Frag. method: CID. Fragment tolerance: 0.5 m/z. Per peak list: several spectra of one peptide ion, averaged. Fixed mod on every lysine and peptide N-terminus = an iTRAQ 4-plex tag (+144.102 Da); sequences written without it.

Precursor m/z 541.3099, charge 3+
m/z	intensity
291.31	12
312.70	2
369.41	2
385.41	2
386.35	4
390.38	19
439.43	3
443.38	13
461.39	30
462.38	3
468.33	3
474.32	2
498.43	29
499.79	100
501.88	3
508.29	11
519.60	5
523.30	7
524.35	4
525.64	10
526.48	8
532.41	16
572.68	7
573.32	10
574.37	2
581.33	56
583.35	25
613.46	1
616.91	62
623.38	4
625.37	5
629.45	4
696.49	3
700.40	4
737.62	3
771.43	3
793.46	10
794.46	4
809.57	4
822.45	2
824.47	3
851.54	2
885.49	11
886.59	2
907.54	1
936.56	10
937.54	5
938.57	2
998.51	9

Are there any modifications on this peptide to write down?
Negative.

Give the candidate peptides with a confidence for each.
AADNIAANLYAVK (confidence 99%)

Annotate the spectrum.
y1 291.31
b7++ 386.35
y2 390.38
y3-H2O or b8++ 443.38
y3 461.39
y3 isotope 462.38
b9++ 499.79
b10++ 581.33
b11++ 616.91
b5 629.45
b6 700.40
y5 737.62
b7 771.43
y6 851.54
b8 885.49
b8 isotope 886.59
b9 998.51